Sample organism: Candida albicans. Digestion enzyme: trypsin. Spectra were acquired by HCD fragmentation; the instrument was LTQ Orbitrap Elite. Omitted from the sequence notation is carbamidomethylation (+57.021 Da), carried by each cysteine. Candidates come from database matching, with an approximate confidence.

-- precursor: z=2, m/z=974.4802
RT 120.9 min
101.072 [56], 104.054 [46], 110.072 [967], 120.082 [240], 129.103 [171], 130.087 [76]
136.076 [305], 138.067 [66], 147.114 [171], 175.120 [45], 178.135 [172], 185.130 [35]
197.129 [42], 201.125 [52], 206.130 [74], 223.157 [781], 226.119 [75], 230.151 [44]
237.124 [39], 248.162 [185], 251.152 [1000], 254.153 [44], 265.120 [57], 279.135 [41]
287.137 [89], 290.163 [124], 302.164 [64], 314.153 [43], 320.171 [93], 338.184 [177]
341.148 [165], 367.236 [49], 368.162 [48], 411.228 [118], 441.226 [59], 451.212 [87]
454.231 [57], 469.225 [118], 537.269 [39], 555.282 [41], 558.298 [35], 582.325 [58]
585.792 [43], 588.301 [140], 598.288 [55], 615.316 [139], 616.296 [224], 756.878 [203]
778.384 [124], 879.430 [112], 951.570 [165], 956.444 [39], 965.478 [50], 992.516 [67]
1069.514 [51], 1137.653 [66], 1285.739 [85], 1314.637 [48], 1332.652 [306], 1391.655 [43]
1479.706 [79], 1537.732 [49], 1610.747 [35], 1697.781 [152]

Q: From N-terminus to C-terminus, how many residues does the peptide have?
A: It has 16 residues.

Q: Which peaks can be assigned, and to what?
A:
y1+: 147.114
y2+: 248.162
y3+: 411.228
y4+: 558.298
y5+: 615.316
y6+: 778.384
y7+: 879.430
y8+: 992.516
y11+: 1332.652
y12+: 1479.706
y13+: 1610.747
y14+: 1697.781
b2+: 251.152
b3+: 338.184
b4+: 469.225
b5+: 616.296
b8+: 956.444
b9+: 1069.514
b10++: 585.792
b13+: 1537.732
y1-H2O+: 129.103
y1-NH3+: 130.087
y2-H2O+: 230.151
y11-H2O+: 1314.637
b3-H2O+: 320.171
b4-H2O+: 451.212
b5-H2O+: 598.288
a2+: 223.157
a5+: 588.301
precursor-H2O++: 965.478
int. LS: 201.125
int. PQ: 226.119
int. TY-CO: 237.124
int. TY: 265.120
int. PQD: 341.148
int. YGF: 368.162
int. PQDL: 454.231
int. PQDLT: 555.282
imm. Q: 101.072
imm. M: 104.054
imm. H: 110.072
imm. F: 120.082
imm. Y: 136.076

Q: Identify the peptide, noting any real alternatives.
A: HLSMFPQDLTYGFYTK
Assignment confidence: 90%

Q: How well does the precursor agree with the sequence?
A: Using the theoretical m/z of 974.4691, one obtains an error of +11.4 ppm.

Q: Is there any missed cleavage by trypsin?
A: None.

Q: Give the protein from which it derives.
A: Acetyl-CoA hydrolase (ACH1, P83773), residues 115 to 130.